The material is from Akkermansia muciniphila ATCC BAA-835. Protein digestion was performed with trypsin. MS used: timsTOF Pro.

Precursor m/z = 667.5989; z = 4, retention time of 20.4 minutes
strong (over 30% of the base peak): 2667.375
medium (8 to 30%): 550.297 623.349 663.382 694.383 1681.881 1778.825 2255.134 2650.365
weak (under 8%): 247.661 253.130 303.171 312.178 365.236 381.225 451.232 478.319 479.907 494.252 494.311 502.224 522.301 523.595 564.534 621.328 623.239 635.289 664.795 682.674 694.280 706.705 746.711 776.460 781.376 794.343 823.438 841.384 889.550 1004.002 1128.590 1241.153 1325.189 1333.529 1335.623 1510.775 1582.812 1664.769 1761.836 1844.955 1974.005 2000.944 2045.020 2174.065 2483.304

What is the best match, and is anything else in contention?
ADIIHILLPDESHGAVYEAEIKPH (very high, 99%)

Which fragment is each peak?
253.130 y2, 381.225 y3, 494.311 y4, 247.661 y4(2+), 623.349 y5, 312.178 y5(2+), 694.383 y6, 823.438 y7, 479.907 y13(3+), 841.384 y15(2+), 1778.825 y16, 706.705 y19(3+), 2255.134 y20, 1241.153 y22(2+), 550.297 b5, 663.382 b6, 776.460 b7, 889.550 b8, 1582.812 b15, 1681.881 b16, 1844.955 b17, 1974.005 b18, 2045.020 b19, 2174.065 b20, 303.171 y5-H2O(2+), 1664.769 y15-NH3, 522.301 a5, 2667.375 precursor, 623.239 internal PDESHG

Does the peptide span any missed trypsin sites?
Zero missed sites.